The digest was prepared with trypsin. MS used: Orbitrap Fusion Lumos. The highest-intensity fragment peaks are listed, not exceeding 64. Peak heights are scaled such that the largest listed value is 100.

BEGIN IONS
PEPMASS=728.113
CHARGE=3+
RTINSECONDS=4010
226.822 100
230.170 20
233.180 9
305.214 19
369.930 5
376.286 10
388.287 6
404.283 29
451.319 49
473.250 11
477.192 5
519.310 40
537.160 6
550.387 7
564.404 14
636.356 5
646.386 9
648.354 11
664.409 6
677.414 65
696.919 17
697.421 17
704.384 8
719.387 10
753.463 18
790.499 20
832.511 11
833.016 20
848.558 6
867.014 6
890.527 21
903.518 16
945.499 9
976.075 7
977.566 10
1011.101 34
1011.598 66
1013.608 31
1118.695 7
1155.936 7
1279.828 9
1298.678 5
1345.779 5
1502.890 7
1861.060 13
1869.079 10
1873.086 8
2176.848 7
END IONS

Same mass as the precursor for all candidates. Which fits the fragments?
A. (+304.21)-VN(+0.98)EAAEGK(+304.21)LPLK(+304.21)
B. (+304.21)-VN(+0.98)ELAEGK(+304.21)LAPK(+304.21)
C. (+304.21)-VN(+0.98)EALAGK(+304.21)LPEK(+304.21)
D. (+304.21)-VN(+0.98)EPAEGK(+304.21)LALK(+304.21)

C, (+304.21)-VN(+0.98)EALAGK(+304.21)LPEK(+304.21). Totals of matched b and y ions: 7 for A, 5 for B, 12 for C and 7 for D.

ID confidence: very high, 99%
Fragment ions:
305.214	tag ion
376.286	a1+
404.283	b1+
451.319	y1+
519.310	b2+
648.354	b3+
677.414	y3+
696.919	b8++
697.421	b8++ isotope
719.387	b4+
753.463	b9++
790.499	y4+
832.511	y10++
833.016	y10++ isotope
903.518	b6+
1279.828	y6+